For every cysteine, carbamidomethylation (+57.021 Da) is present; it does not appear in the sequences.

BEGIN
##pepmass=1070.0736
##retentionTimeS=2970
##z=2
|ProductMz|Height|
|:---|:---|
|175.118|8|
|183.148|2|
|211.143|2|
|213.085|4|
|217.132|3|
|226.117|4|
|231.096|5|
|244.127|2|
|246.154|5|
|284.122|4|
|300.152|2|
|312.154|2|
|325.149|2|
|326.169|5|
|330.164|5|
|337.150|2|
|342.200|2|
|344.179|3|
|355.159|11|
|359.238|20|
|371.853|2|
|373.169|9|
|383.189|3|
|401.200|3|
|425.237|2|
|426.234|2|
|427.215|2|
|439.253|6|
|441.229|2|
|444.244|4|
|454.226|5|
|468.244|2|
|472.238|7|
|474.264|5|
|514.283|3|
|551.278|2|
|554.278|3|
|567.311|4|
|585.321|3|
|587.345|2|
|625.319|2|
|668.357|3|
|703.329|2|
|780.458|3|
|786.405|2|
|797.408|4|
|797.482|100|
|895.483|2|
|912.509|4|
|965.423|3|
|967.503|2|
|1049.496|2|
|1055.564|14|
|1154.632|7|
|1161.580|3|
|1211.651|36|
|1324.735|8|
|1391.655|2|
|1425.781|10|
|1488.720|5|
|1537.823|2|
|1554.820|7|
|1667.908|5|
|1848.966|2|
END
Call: AATEVLETLGVE[Methyl]DPILDIAR [90%]
Elemental formula: C94H159N23O33 | Intensity explained: 84% | Backbone bonds with an ion: 16 of 19 | From protein: Citrate synthase (Fjoh_0367, A5FN11) | Species: Flavobacterium johnsoniae | Observed mass: 2138.133 Da | Residues whose order the peaks leave open: A1-T3, P14-I15
Identified fragments: y_1+ at 175.118, y_2+ at 246.154, y_3+ at 359.238, y_4+ at 474.264, y_5+ at 587.345, y_7+ at 797.482, y_8+ at 912.509, y_9+ at 1055.564, y_10+ at 1154.632, y_11+ at 1211.651, y_12+ at 1324.735, y_13+ at 1425.781, y_14+ at 1554.820, y_15+ at 1667.908, b_3+ at 244.127, b_4+ at 373.169, b_5+ at 472.238, b_6+ at 585.321, y_7-NH3+ at 780.458, y_8-NH3+ at 895.483, b_3-H2O+ at 226.117, b_4-H2O+ at 355.159, b_5-H2O+ at 454.226, b_6-H2O+ at 567.311, b_10-H2O+ at 967.503, a_5+ at 444.244, int(PI-CO) at 183.148, int(PI) at 211.143, int(DP) at 213.085, int(TE) at 231.096, int(GVE[Methyl]) at 300.152, int(TEV-H2O) at 312.154, int(DPI) at 326.169, int(TEV) at 330.164, int(EVL) at 342.200, int(LET) at 344.179, int(ATEV) at 401.200, int(DPIL) at 439.253

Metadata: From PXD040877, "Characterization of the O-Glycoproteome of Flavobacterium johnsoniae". Sample source (organism): Flavobacterium johnsoniae UW101. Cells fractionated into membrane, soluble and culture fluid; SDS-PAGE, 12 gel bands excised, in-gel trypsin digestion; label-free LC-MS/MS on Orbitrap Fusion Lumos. Conditions of this sample: strain: UW101; material: soluble fraction; extract: SDS-PAGE gel bands, trypsin digest. The digest was prepared with trypsin. What were the spectra measured on? Orbitrap Fusion Lumos.